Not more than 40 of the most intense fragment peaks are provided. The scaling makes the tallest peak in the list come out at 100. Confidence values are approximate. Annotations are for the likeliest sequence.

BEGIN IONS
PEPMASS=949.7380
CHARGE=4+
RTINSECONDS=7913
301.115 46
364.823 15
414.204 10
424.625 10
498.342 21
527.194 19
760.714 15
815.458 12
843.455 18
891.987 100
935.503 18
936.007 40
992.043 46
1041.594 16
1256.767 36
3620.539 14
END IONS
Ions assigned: 498.342 -> y_4, 1256.767 -> y_12, 843.455 -> y_16^2, 891.987 -> y_17^2, 935.503 -> y_18^2, 992.043 -> y_19^2, 1041.594 -> y_20^2, 301.115 -> b_3, 414.204 -> b_4, 527.194 -> int PGPC(cam)D
Peptide: NDALSVDEALEMGAQGIVISPGPC(cam)DPAHAGIIVPLIR, probability 90%
Modifications: carbamidomethylation on C24
Formula: C165H271N45O53S2
Intensity explained: 76%
Bond coverage: 9 of 36

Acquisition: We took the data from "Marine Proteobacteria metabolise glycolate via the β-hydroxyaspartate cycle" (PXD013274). The origin of the sample is Paracoccus denitrificans PD1222. Conditions of this sample: strain: PD1222; material: cells; time: mid-exponential phase; extract: SDS lysate, tryptic peptides (SP3). Protease for the digest: trypsin. Run on Q Exactive.